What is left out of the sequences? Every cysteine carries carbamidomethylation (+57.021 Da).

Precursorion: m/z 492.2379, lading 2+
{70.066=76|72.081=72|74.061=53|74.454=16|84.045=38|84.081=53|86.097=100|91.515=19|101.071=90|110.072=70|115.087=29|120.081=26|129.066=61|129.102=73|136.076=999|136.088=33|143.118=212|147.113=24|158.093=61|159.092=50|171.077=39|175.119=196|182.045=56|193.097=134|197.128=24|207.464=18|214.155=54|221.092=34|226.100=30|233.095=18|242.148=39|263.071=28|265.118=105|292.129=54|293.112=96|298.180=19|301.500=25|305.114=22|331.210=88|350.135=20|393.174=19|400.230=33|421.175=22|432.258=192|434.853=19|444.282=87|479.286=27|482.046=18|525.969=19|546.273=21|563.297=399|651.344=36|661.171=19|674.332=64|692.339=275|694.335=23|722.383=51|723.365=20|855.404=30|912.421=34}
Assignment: AGYEMTGVR [99%]
Modified residues: none
Theoretical neutral mass: 982.4542 Da
Precursor error: +7.1 ppm
Explained intensity: 68%
Protein: Elongation factor G (fusA, A0ABY6IAE1)
Location: 570-578
Taxon: Streptomyces peucetius
Neutral mass: 982.461 Da
Cleavage: one end was not made by the enzyme
Stretches of unproven order: G7-V8
Ions assigned:
{70.066=76 = unknown|72.081=72 = immonium V|74.061=53 = immonium T|74.454=16 = unknown|84.045=38 = immonium E-H2O|84.081=53 = unknown|86.097=100 = unknown|91.515=19 = unknown|101.071=90 = a2|110.072=70 = unknown|115.087=29 = unknown|120.081=26 = unknown|129.066=61 = b2|129.102=73 = unknown|136.076=999 = immonium Y|136.088=33 = unknown|143.118=212 = unknown|147.113=24 = unknown|158.093=61 = y1-NH3|159.092=50 = unknown|171.077=39 = unknown|175.119=196 = y1|182.045=56 = unknown|193.097=134 = int GY-CO|197.128=24 = unknown|207.464=18 = unknown|214.155=54 = unknown|221.092=34 = int GY|226.100=30 = unknown|233.095=18 = int MT|242.148=39 = unknown|263.071=28 = unknown|265.118=105 = int YE-CO|292.129=54 = b3|293.112=96 = int YE|298.180=19 = unknown|301.500=25 = unknown|305.114=22 = unknown|331.210=88 = y3|350.135=20 = int GYE|393.174=19 = unknown|400.230=33 = unknown|421.175=22 = b4|432.258=192 = y4|434.853=19 = unknown|444.282=87 = unknown|479.286=27 = unknown|482.046=18 = unknown|525.969=19 = unknown|546.273=21 = y5-NH3|563.297=399 = y5|651.344=36 = unknown|661.171=19 = unknown|674.332=64 = y6-H2O|692.339=275 = y6|694.335=23 = unknown|722.383=51 = unknown|723.365=20 = unknown|855.404=30 = y7|912.421=34 = y8}

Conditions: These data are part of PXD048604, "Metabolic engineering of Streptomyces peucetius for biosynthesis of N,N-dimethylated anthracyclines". The biological material was derived from Streptomyces peucetius subsp. caesius. Protease used: trypsin. Tandem mass spectra were obtained on Q Exactive HF by means of HCD fragmentation.